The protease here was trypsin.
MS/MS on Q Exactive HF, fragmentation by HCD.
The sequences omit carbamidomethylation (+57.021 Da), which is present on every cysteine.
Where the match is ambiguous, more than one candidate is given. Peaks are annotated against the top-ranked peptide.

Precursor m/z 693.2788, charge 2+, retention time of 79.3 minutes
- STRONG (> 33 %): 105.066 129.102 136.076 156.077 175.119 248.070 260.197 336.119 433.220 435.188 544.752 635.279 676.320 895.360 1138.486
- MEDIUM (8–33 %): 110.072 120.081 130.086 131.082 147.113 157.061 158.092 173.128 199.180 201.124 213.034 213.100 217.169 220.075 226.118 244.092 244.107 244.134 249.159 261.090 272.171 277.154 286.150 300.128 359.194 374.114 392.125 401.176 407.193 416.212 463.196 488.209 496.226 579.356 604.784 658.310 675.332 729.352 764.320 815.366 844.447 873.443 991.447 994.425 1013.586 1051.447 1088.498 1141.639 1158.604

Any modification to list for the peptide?
No.

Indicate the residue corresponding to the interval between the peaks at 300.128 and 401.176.
Gap: 101.048 | Match: threonine (T) | Residue mass: 101.048

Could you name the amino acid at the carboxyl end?
Histidine, symbol H.

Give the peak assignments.
156.077 y1
213.100 y2
300.128 y3
401.176 y4
488.209 y5
635.279 y6
764.320 y7
895.360 y8
994.425 y9
1051.447 y10
1138.486 y11
248.070 b2
392.125 b4
374.114 b4-H2O
220.075 a2
110.072 immonium H
120.081 immonium F

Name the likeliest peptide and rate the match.
1) SCSGVMEFSTSGH [secure]

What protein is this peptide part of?
Isoform 2 of Non-selective voltage-gated ion channel VDAC3 (VDAC3, Q9Y277-2), residues 35 to 47.

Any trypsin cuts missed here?
The peptide contains none.

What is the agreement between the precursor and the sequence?
The calculated value is m/z 693.2767, and the resulting error is +3.1 ppm.